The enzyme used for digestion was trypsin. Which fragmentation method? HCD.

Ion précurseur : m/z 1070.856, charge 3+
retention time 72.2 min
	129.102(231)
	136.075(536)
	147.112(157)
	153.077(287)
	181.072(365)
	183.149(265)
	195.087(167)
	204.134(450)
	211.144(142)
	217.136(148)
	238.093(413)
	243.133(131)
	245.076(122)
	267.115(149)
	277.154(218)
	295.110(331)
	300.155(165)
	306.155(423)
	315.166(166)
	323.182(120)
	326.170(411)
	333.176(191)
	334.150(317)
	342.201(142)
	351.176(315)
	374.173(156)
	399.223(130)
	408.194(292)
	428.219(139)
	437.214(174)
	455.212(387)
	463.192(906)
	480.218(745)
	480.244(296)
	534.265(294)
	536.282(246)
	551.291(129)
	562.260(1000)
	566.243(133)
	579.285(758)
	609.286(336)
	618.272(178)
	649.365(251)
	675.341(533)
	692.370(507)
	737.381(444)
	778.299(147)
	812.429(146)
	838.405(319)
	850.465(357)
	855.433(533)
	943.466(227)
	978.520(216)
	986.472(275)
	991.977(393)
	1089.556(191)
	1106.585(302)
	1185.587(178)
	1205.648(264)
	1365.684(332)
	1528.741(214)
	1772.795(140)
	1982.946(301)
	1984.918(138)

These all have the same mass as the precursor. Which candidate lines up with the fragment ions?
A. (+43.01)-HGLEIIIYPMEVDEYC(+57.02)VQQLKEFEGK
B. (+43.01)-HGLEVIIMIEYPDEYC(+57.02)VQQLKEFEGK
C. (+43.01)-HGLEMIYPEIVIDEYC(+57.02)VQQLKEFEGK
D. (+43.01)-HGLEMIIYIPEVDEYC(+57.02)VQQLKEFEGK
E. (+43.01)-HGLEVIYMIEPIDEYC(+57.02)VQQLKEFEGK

It is E, (+43.01)-HGLEVIYMIEPIDEYC(+57.02)VQQLKEFEGK. b and y ions with a match: 17 for A, 19 for B, 18 for C, 17 for D and 24 for E.

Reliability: near certain, 99%
Marked peaks:
| m/z | ion |
|---|---|
| 147.112 | y1 |
| 204.134 | y2 |
| 333.176 | y3 |
| 480.244 | y4 |
| 609.286 | y5 |
| 737.381 | y6 |
| 850.465 | y7 |
| 978.520 | y8 |
| 1106.585 | y9 |
| 1205.648 | y10 |
| 1365.684 | y11 |
| 1528.741 | y12 |
| 1772.795 | y14 |
| 1982.946 | y16 |
| 991.977 | y16++ |
| 181.072 | b1 |
| 238.093 | b2 |
| 351.176 | b3 |
| 480.218 | b4 |
| 579.285 | b5 |
| 692.370 | b6 |
| 855.433 | b7 |
| 428.219 | b7++ |
| 986.472 | b8 |
| 129.102 | y1-H2O |
| 315.166 | y3-H2O |
| 1089.556 | y9-NH3 |
| 153.077 | a1 |
| 323.182 | a3 |
| 551.291 | a5 |
| 183.149 | int. PI-CO |
| 211.144 | int. PI |
| 243.133 | int. LE |
| 245.076 | int. DE |
| 267.115 | int. YM-CO |
| 277.154 | int. IY |
| 295.110 | int. YM |
| 300.155 | int. GLE |
| 326.170 | int. PID |
| 342.201 | int. LEV |
| 374.173 | int. MIE |
| 399.223 | int. GLEV |
| 408.194 | int. IYM |
| 455.212 | int. EPID |
| 618.272 | int. PIDEY |
| 136.075 | Y immonium |